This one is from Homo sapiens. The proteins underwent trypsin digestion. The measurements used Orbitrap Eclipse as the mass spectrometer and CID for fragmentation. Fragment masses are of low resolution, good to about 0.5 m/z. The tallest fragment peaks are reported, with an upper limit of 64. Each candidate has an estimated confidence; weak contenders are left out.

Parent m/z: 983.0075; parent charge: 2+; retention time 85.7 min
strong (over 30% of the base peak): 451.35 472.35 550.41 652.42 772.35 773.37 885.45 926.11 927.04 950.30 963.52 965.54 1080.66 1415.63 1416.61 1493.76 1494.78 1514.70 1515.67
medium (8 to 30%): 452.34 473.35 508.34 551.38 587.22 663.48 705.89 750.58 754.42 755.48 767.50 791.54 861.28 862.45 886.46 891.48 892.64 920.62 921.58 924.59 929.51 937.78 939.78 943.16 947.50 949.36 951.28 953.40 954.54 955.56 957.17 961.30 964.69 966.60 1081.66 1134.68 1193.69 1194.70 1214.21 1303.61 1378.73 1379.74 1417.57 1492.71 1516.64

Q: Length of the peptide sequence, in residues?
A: 14 amino acid residues.

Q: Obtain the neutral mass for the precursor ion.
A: Neutral mass = 2 × (m/z − 1.00728) = 1964.000 Da.

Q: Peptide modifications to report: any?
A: Yes, it carries acetylation on the N-terminus, carbamidomethylation on C9 and a TMTpro tag on K14.

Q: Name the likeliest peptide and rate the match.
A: (+42.01)-AMDQVNALC(+57.02)EQLVK(+304.21)
Confidence: near certain, 99%
Alternatives: none

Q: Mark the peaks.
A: [(451.35, "y1"), (452.34, "y1 M+1"), (550.41, "y2"), (551.38, "y2 M+1"), (587.22, "b5"), (663.48, "y3"), (754.42, "b7-H2O"), (772.35, "b7"), (791.54, "y4"), (861.28, "y12++"), (885.45, "b8"), (886.46, "b8 M+1"), (920.62, "y5"), (1080.66, "y6"), (1081.66, "y6 M+1"), (1193.69, "y7"), (1194.70, "y7 M+1"), (1378.73, "y9"), (1415.63, "b12"), (1514.70, "b13"), (1515.67, "b13 M+1")]